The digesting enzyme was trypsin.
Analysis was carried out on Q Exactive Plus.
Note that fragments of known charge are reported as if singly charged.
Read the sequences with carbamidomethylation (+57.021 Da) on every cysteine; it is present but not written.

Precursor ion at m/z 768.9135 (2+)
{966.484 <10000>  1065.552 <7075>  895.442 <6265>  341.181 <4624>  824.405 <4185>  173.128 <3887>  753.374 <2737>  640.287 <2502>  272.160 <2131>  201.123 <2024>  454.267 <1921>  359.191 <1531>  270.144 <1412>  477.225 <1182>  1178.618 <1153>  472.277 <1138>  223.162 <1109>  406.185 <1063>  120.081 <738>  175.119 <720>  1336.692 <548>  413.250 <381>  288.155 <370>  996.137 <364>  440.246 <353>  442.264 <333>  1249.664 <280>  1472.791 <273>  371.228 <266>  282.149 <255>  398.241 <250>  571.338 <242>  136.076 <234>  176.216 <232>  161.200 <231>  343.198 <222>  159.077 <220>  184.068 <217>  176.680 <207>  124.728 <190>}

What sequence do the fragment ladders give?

Precursor: m/z 768.9135; charge: 2+; neutral mass: 1535.812 Da.

With water plus a proton (19.018) as the starting point, the y ladder from the C-terminus reads:
y1 175.119: +156.101 = R
y3 406.185: +231.066 = a mass that would fit A + C(+57.02)
y4 477.225: +71.040 = A
y5 640.287: +163.062 = Y
y6 753.374: +113.087 = L/I
y7 824.405: +71.031 = A
y8 895.442: +71.037 = A
y9 966.484: +71.042 = A
y10 1065.552: +99.068 = V
y11 1178.618: +113.066 = L/I
y12 1249.664: +71.046 = A
y13 1336.692: +87.028 = S
Delta mass, final y ion to intact peptide (MH+): 200.13 = a mass that would fit L/I + S, or T + V

b series, reading in from the N-terminus, initial value a proton (1.007):
b2 201.123: +200.116 = a mass that would fit L/I + S, or T + V
b3 288.155: +87.032 = S
b4 359.191: +71.036 = A
b5 472.277: +113.086 = L/I
b6 571.338: +99.061 = V

Partial sequence: <gap 200.116>SALVAAALYA<gap 231.066>R. Any L could be I.

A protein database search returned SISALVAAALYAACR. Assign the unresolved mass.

- SI: calculated 200.116, observed 200.116
- AC(cam): calculated 231.068, observed 231.066
Peptide mass: 1535.813 Da (calculated).

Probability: 0.99
Fragment ions: y1 at 175.119, y3 at 406.185, y4 at 477.225, y5 at 640.287, y6 at 753.374, y7 at 824.405, y8 at 895.442, y9 at 966.484, y10 at 1065.552, y11 at 1178.618, y12 at 1249.664, y13 at 1336.692, b2 at 201.123, b3 at 288.155, b4 at 359.191, b5 at 472.277, b6 at 571.338, b3-H2O at 270.144, b4-H2O at 341.181, b5-H2O at 454.267, a2 at 173.128, internal-SA at 159.077, internal-ISA at 272.160, internal-SALV at 371.228, Imm-Y at 136.076